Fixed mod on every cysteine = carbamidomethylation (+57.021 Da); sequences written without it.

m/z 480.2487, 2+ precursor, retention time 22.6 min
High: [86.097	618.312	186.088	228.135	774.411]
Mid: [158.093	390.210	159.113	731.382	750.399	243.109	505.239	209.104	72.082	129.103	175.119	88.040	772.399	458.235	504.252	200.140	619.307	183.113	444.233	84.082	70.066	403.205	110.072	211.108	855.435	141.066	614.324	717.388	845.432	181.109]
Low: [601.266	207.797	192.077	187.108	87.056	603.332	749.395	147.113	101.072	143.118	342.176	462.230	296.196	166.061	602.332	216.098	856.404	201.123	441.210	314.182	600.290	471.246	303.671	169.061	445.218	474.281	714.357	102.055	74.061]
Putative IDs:
1. NAGVLDSGAR	99%
Molecular formula: C38H66N14O15; Precursor mass error: -0.4 ppm; Explained intensity: 45%; Precursor neutral mass: 958.483 Da; Order taken from the database: N1-A2, S7-A9
Peak identities: 175.119 y1 | 390.210 y4 | 505.239 y5 | 717.388 y7 | 774.411 y8 | 186.088 b2 | 243.109 b3 | 342.176 b4 | 169.061 b2-NH3 | 87.056 a1 | 158.093 a2 | 314.182 a4 | 471.246 precursor-H2O^2 | 216.098 internal SGA | 228.135 internal AGV | 72.082 immonium V | 86.097 immonium L/I | 88.040 immonium D

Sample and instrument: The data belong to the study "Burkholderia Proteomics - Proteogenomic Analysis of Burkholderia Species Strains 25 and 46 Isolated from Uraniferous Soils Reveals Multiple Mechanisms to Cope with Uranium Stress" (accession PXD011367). Sample from Burkholderia sp. H5.7(2011). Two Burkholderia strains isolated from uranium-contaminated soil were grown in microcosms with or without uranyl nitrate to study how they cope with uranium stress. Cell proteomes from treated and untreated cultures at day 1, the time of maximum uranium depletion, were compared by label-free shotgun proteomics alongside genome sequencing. Sample details: strain: SRS-46; genome: SAMN08567954; material: cells; treatment: untreated (no uranium); dose: 0 µM uranium; time: 1 day; medium: 4 M medium with 0.04% yeast extract. The proteins had been digested by trypsin. Tandem mass spectra were obtained on Q Exactive.